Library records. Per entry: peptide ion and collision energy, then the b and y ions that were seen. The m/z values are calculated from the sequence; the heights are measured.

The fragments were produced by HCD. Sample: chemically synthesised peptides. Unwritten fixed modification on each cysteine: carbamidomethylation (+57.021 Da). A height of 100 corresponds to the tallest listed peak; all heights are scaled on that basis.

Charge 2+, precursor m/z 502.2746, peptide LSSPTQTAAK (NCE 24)
147.113	5	y1
201.123	44	b2
218.150	2	y2
288.155	5	b3
358.701	49	y7^2
390.235	5	y4
402.217	100	y8^2
445.733	2	y9^2
518.293	5	y5
619.341	9	y6
716.394	91	y7
803.426	93	y8
890.458	49	y9

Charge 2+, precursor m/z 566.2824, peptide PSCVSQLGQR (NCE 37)
175.119	49	y1
185.092	22	b2
345.123	25	b3
360.199	19	y3
444.191	4	b4
473.283	19	y4
531.223	1	b5
601.342	12	y5
688.374	100	y6
787.442	46	y7
947.473	49	y8
1034.505	88	y9

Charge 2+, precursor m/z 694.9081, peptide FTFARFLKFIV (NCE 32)
118.086	1	y1
231.170	21	y2
249.123	17	b2
378.239	2	y3
506.292	10	b8^2
579.827	100	b9^2
621.374	2	y10^2
623.330	8	b5
636.369	32	b10^2
770.398	6	b6
883.482	34	b7
922.587	2	y7
993.624	5	y8
1011.577	59	b8
1140.693	15	y9
1158.646	20	b9
1241.740	3	y10